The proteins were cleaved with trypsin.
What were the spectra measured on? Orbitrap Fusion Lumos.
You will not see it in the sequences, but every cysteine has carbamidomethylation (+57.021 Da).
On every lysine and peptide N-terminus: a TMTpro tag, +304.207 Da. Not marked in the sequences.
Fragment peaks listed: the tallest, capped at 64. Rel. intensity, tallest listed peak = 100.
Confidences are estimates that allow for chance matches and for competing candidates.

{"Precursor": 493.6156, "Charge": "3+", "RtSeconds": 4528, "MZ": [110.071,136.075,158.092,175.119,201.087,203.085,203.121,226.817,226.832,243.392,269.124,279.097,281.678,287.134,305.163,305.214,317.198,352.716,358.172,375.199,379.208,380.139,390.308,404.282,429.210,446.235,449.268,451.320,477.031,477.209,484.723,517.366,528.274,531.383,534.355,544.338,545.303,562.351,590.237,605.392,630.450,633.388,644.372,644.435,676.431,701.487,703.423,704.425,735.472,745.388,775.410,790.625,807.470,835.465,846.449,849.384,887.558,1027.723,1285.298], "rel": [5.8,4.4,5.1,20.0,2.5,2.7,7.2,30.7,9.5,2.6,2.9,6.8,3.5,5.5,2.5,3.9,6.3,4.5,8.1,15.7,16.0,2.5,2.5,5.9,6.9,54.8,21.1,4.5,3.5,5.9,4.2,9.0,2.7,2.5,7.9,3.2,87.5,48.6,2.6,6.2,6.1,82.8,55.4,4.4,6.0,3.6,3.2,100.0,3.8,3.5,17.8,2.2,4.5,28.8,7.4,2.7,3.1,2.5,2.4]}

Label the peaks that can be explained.
175.119 (y1 +R), 375.199 (y3 +AE), 446.235 (y4 +A), 545.303 (y5 +V), 644.372 (y6 +V), 775.410 (y7 +M), 846.449 (y8 +A), 449.268 (b2 +GS), 562.351 (b3 +L), 633.388 (b4 +A), 704.425 (b5 +A), 835.465 (b6 +M), 158.092 (y1-NH3), 287.134 (y2-NH3), 358.172 (y3-NH3), 429.210 (y4-NH3), 528.274 (y5-NH3), 379.208 (y7-H2O++), 544.338 (b3-H2O), 534.355 (a3), 605.392 (a4), 676.431 (a5), 807.470 (a6), 201.087 (int AE), 203.085 (int AM), 305.214 (tag ion)

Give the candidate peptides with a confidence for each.
- GSLAAMVVAAER - 99%

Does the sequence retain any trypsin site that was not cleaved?
Count: 0.

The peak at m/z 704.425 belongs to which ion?
The m/z 704.425 peak is b5, meaning the first 5 residues (GSLAA), charge 1+.

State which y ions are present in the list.
y1, y3, y4, y5, y6, y7 and y8.